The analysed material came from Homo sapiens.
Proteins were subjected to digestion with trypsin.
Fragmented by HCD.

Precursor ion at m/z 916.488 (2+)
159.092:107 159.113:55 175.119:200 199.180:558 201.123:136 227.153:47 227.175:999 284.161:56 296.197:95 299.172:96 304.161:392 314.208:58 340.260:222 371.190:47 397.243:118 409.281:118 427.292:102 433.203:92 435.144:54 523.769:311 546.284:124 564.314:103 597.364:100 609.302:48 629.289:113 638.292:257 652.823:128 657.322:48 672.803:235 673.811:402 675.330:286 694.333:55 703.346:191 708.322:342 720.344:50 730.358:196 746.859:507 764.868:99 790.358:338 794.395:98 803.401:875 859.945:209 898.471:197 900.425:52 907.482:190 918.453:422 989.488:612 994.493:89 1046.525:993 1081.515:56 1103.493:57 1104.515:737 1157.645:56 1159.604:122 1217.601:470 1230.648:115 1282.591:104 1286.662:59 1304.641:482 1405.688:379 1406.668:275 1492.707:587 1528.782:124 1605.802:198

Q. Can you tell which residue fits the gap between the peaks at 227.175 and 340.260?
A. For a gap of 113.085, the match is leucine or isoleucine (L/I), with residue mass 113.084.

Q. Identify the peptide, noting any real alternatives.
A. LLLSTSLDAKDELEER
Probability correct: 0.99
Alternatives: none found

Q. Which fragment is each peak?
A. 175.119 is y1, 199.180 is a2, 201.123 is internal LS, 227.175 is b2, 296.197 is internal LLS-H2O, 304.161 is y2, 314.208 is internal LLS, 340.260 is b3, 409.281 is b4-H2O, 427.292 is b4, 433.203 is y3, 546.284 is y4, 597.364 is b6-H2O, 609.302 is y10^2+, 652.823 is y11^2+, 657.322 is y5-H2O, 675.330 is y5, 694.333 is y12-H2O^2+, 703.346 is y12^2+, 746.859 is y13^2+, 790.358 is y6, 794.395 is y14-H2O^2+, 803.401 is y14^2+, 859.945 is y15^2+, 907.482 is p-H2O^2+, 918.453 is y7, 989.488 is y8, 1104.515 is y9, 1157.645 is b11, 1217.601 is y10, 1304.641 is y11, 1405.688 is y12, 1492.707 is y13, 1605.802 is y14